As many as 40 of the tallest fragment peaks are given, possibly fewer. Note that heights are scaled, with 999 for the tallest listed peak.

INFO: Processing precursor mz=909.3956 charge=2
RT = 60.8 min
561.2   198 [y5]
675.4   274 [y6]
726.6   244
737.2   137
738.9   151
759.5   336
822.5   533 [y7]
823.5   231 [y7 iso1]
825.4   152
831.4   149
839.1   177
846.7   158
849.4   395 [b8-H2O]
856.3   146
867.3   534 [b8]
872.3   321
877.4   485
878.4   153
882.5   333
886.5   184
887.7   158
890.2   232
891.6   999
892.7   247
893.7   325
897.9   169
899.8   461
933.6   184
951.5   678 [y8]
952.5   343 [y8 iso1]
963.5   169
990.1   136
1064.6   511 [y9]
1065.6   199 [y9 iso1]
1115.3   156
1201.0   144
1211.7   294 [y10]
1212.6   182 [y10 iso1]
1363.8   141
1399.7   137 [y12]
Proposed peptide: DSESSTFIEFNGDVDR (confidence 90%)
Monoisotopic mass: 1816.7752 Da
Precursor mass error: +0.8 ppm
Share of listed intensity explained: 40%
Bonds covered: 7 of 15
Observed mass: 1816.777 Da
Order not fixed by the main ion series: D1-S4, S5-T6, G12-R16

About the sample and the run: The sample comes from Clostridioides difficile 050-P50-2011. The protease here was trypsin. Mass spectrometer: LTQ Orbitrap Elite. Fragmentation method: CID. Expect fragment mass errors of up to 0.5 m/z.